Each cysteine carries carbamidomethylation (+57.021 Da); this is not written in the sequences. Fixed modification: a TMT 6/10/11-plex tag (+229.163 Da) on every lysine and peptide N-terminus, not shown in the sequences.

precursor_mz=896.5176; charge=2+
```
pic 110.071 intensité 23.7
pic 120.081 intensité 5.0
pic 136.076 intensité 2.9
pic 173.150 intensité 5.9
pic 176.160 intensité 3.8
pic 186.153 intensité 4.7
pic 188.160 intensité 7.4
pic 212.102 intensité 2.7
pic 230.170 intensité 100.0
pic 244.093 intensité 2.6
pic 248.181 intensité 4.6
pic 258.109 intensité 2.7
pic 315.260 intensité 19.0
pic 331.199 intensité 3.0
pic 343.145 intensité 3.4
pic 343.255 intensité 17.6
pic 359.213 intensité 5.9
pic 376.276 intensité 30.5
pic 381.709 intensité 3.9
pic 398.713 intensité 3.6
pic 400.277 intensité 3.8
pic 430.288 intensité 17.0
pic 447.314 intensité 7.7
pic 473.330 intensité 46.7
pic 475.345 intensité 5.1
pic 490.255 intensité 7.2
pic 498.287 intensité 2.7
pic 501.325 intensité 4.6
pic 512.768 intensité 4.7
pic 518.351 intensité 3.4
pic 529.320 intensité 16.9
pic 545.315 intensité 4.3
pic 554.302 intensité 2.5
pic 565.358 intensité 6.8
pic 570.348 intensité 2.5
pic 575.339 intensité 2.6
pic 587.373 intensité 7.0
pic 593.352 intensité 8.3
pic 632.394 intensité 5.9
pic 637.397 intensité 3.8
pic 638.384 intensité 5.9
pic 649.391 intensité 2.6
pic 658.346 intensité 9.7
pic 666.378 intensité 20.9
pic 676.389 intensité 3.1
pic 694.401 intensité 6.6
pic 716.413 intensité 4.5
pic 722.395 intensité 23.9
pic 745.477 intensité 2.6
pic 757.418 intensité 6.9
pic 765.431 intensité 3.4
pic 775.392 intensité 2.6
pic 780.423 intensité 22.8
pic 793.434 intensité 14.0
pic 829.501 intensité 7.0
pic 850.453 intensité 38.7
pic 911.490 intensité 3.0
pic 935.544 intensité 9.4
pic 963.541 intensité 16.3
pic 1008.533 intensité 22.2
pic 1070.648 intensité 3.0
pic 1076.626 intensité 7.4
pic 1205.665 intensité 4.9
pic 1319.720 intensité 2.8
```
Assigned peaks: 376.276 = y1, 473.330 = y2, 587.373 = y3, 716.413 = y4, 829.501 = y5, 1070.648 = y8, 343.255 = b1, 430.288 = b2, 593.352 = b3, 722.395 = b4, 793.434 = b5, 850.453 = b6, 963.541 = b7, 1076.626 = b8, 1205.665 = b9, 1319.720 = b10, 570.348 = y3-NH3, 575.339 = b3-H2O, 315.260 = a1, 565.358 = a3, 694.401 = a4, 935.544 = a7, 212.102 = int(NP), 244.093 = int(EN), 258.109 = int(EAG), 136.076 = Y immonium, 230.170 = whole tag
Candidate sequences:
1. ISYEAGILENPK (confidence 0.99)
Chemical formula: C76[13C]8H136N16[15N]2O24
Monoisotopic mass: 1791.0184 Da
Mass error: +1.3 ppm
Share of listed intensity explained: 62%
Protein's organism: Homo sapiens
Observed mass: 1791.021 Da
Termini: one end was not made by the enzyme
Order taken from the database: none

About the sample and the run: Biological source: Homo sapiens. Sample conditions: material: secretome (cell culture supernatant). The enzyme used for digestion was trypsin. The instrument used was Q Exactive.